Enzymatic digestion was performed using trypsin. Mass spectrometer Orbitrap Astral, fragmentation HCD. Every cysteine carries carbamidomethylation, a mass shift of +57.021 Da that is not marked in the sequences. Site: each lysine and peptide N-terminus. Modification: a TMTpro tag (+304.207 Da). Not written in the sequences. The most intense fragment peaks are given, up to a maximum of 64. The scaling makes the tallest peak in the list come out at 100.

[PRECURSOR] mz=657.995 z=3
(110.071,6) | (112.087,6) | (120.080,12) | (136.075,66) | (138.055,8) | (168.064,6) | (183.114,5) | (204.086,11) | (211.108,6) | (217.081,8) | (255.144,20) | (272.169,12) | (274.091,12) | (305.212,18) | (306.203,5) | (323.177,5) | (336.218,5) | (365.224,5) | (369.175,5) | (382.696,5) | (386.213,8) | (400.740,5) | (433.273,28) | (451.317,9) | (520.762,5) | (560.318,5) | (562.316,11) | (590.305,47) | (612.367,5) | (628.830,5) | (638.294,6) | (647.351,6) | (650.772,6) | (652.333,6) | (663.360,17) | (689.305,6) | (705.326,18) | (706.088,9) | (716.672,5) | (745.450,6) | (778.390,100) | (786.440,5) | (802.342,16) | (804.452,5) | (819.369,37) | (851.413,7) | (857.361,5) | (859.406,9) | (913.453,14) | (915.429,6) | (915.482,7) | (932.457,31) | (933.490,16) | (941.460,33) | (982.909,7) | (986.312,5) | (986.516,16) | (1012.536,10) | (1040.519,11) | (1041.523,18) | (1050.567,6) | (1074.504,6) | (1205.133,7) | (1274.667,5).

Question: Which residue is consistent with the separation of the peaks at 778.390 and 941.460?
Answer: Difference 163.070, in line with tyrosine (Y) (residue mass 163.063).

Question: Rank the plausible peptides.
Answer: QETDYVLNN(+0.98)GFNPR
ID confidence: 99%

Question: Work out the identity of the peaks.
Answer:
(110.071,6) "unassigned" | (112.087,6) "imm(R-NH3)" | (120.080,12) "imm(F)" | (136.075,66) "imm(Y)" | (138.055,8) "unassigned" | (168.064,6) "unassigned" | (183.114,5) "unassigned" | (204.086,11) "unassigned" | (211.108,6) "unassigned" | (217.081,8) "int. TD" | (255.144,20) "y2-NH3" | (272.169,12) "y2" | (274.091,12) "unassigned" | (305.212,18) "intact tag" | (306.203,5) "unassigned" | (323.177,5) "unassigned" | (336.218,5) "unassigned" | (365.224,5) "unassigned" | (369.175,5) "unassigned" | (382.696,5) "unassigned" | (386.213,8) "y3" | (400.740,5) "unassigned" | (433.273,28) "b1" | (451.317,9) "unassigned" | (520.762,5) "unassigned" | (560.318,5) "unassigned" | (562.316,11) "b2" | (590.305,47) "y5" | (612.367,5) "unassigned" | (628.830,5) "unassigned" | (638.294,6) "unassigned" | (647.351,6) "unassigned" | (650.772,6) "unassigned" | (652.333,6) "unassigned" | (663.360,17) "b3" | (689.305,6) "unassigned" | (705.326,18) "y6" | (706.088,9) "unassigned" | (716.672,5) "unassigned" | (745.450,6) "unassigned" | (778.390,100) "b4" | (786.440,5) "unassigned" | (802.342,16) "y7-NH3" | (804.452,5) "unassigned" | (819.369,37) "y7" | (851.413,7) "unassigned" | (857.361,5) "unassigned" | (859.406,9) "unassigned" | (913.453,14) "a5" | (915.429,6) "y8-NH3" | (915.482,7) "unassigned" | (932.457,31) "y8" | (933.490,16) "unassigned" | (941.460,33) "b5" | (982.909,7) "unassigned" | (986.312,5) "unassigned" | (986.516,16) "unassigned" | (1012.536,10) "unassigned" | (1040.519,11) "b6" | (1041.523,18) "unassigned" | (1050.567,6) "unassigned" | (1074.504,6) "unassigned" | (1205.133,7) "unassigned" | (1274.667,5) "unassigned".